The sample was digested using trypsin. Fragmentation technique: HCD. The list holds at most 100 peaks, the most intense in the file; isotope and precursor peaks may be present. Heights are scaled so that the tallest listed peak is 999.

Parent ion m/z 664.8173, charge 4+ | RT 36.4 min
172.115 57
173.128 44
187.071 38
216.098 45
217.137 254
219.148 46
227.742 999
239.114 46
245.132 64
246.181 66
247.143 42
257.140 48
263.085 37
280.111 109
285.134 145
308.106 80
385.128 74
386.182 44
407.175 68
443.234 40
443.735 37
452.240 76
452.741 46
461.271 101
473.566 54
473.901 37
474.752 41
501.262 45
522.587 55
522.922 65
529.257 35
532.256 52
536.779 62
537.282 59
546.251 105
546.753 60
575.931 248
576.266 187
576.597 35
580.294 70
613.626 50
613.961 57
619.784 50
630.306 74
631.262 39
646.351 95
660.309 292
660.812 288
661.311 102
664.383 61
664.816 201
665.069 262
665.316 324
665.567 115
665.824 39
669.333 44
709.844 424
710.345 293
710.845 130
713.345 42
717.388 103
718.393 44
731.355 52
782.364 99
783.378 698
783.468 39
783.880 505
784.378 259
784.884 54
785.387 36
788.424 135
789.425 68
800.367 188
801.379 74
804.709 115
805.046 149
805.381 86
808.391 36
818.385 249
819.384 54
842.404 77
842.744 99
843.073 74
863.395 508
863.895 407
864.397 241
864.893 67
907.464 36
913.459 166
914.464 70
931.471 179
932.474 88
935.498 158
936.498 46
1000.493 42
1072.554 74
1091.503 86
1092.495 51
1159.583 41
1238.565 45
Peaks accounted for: 216.10 is int(QS), 217.14 is a2, 219.15 is int(FV-28), 239.11 is int(HT), 245.13 is b2, 246.18 is y2, 247.14 is int(FV), 257.14 is int(FH-28), 280.11 is int(C[Carbamidomethyl]F-28), 285.13 is int(FH), 308.11 is int(C[Carbamidomethyl]F), 385.13 is int(C[Carbamidomethyl]SH), 386.18 is int(FHT), 407.18 is int(C[Carbamidomethyl]FV), 461.27 is y4, 473.57 is y13(3+), 473.90 is y13(3+) isotope, 501.26 is a4, 522.59 is y14(3+), 522.92 is y14(3+) isotope, 529.26 is b4, 536.78 is y10(2+), 537.28 is y10(2+) isotope, 546.25 is b9(2+), 546.75 is b9(2+) isotope, 575.93 is y15(3+), 576.27 is y15(3+) isotope, 576.60 is y15(3+) 2nd isotope, 580.29 is y11(2+), 613.63 is y16(3+), 613.96 is y16(3+) isotope, 619.78 is b10(2+), 630.31 is b5, 646.35 is y6, 660.31 is y12(2+), 660.81 is y12(2+) isotope, 661.31 is y12(2+) 2nd isotope, 664.82 is p(4+), 665.07 is p(4+) isotope, 665.32 is p(4+) 2nd isotope, 665.57 is p(4+) 3rd isotope, 709.84 is y13(2+), 710.35 is y13(2+) isotope, 710.85 is y13(2+) 2nd isotope, 713.35 is b6-18, 717.39 is y7, 718.39 is y7 isotope, 731.36 is b6, 783.38 is y14(2+), 783.88 is y14(2+) isotope, 784.38 is y14(2+) 2nd isotope, 784.88 is y14(2+) 3rd isotope, 788.42 is y8, 789.43 is y8 isotope, 800.37 is b7-18, 804.71 is y21(3+), 805.05 is y21(3+) isotope, 805.38 is y21(3+) 2nd isotope, 818.39 is b7, 819.38 is b7 isotope, 842.40 is y22(3+), 842.74 is y22(3+) isotope, 843.07 is y22(3+) 2nd isotope, 863.40 is y15(2+), 863.90 is y15(2+) isotope, 864.40 is y15(2+) 2nd isotope, 864.89 is y15(2+) 3rd isotope, 913.46 is b8-18, 914.46 is b8-18 isotope, 931.47 is b8, 932.47 is b8 isotope, 935.50 is y9, 936.50 is y9 isotope, 1072.55 is y10, 1091.50 is b9, 1159.58 is y11, 1238.57 is b10
Putative IDs:
* MLFHTTSLC[Carbamidomethyl]FVC[Carbamidomethyl]SHFAAGQSQVK (confident, 99%)
Mods: carbamidomethylation on C9 and carbamidomethylation on C12; Precursor mass error: +0.2 ppm; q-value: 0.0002; Neutral mass: 2655.240 Da; Residues whose order the peaks leave open: F3-H4, G18-Q19, S20-Q21, V22-K23